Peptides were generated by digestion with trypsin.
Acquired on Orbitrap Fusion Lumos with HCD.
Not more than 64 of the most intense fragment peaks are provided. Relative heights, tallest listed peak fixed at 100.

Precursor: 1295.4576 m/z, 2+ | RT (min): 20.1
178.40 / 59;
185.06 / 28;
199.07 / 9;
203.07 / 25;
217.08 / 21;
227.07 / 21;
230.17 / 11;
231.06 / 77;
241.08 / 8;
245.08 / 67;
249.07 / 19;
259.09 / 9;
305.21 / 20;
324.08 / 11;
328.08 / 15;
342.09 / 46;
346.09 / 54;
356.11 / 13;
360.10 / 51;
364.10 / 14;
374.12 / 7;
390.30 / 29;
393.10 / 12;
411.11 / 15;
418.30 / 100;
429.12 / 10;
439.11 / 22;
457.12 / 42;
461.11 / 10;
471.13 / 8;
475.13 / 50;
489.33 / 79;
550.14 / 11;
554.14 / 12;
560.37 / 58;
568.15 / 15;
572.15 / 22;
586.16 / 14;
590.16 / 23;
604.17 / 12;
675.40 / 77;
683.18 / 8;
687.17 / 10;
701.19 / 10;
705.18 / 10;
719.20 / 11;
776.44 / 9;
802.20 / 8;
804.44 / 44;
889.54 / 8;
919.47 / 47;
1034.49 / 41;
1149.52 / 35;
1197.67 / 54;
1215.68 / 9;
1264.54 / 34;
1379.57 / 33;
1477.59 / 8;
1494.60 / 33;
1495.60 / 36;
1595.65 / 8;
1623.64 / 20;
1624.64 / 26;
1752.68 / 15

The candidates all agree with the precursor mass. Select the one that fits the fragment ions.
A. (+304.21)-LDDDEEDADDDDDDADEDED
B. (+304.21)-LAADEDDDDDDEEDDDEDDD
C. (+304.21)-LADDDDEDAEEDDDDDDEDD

Select B ((+304.21)-LAADEDDDDDDEEDDDEDDD). Matched ions (b and y): 1 for A, 15 for B and 5 for C.

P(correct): 99%
Assigned peaks: internal-DE-CO (217.08) | internal-DE-H2O (227.07) | y2-H2O (231.06) | internal-EE-H2O (241.08) | internal-DE (245.08) | y2 (249.07) | internal-EE (259.09) | intact tag (305.21) | internal-DED-H2O (342.09) | y3-H2O (346.09) | internal-DEE-H2O (356.11) | internal-DED (360.10) | y3 (364.10) | internal-DEE (374.12) | a1 (390.30) | b1 (418.30) | internal-DDDD (461.11) | y4-H2O (475.13) | b2 (489.33) | b3 (560.37) | y5-H2O (590.16) | b4 (675.40) | y6-H2O (705.18) | a5 (776.44) | b5 (804.44) | b6 (919.47) | b7 (1034.49) | b8 (1149.52) | b9 (1264.54) | b10 (1379.57) | b11 (1494.60) | b11 iso1 (1495.60) | a12 (1595.65) | b12 (1623.64) | b12 iso1 (1624.64) | b13 (1752.68)